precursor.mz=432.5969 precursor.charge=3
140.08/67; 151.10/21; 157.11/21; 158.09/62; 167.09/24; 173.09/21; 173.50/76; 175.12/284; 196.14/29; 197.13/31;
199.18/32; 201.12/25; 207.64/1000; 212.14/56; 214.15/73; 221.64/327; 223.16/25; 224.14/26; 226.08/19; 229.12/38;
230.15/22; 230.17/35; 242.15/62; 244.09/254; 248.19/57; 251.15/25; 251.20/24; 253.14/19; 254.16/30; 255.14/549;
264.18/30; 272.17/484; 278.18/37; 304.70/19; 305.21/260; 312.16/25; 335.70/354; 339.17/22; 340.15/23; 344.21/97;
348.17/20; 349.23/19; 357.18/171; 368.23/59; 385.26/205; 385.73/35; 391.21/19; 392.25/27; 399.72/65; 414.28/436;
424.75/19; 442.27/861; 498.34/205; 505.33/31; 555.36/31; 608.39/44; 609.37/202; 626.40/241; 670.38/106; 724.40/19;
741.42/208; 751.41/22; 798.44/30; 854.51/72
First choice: [TMTpro]-HLDQIIPR [99%]
Formula: C52[13C]7H99N15[15N]2O15
Mass error: +0.5 ppm
Intensity explained: 74%
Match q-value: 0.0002
Order taken from the database: none
Ion assignments: 157.11 -> y1-H2O | 158.09 -> y1-NH3 | 175.12 -> y1 | 201.12 -> internal LD-CO | 214.15 -> internal QI-CO | 221.64 -> b1++ | 229.12 -> internal LD | 242.15 -> internal QI | 244.09 -> internal DQ | 254.16 -> y2-H2O | 255.14 -> y2-NH3 | 272.17 -> y2 | 278.18 -> b2++ | 305.21 -> tag ion | 335.70 -> b3++ | 357.18 -> internal LDQ | 368.23 -> y3-NH3 | 385.26 -> y3 | 391.21 -> b4-NH3++ | 399.72 -> b4++ | 414.28 -> a1 | 442.27 -> b1 | 498.34 -> y4 | 555.36 -> b2 | 609.37 -> y5-NH3 | 626.40 -> y5 | 670.38 -> b3 | 724.40 -> y6-NH3 | 741.42 -> y6 | 798.44 -> b4 | 854.51 -> y7

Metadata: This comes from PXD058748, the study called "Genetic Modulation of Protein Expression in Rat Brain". The material is from Rattus norvegicus. Experimental condition: material: whole brain. Digestion of the proteins employed trypsin. Fragment spectra were generated by HCD and measured on Orbitrap Fusion.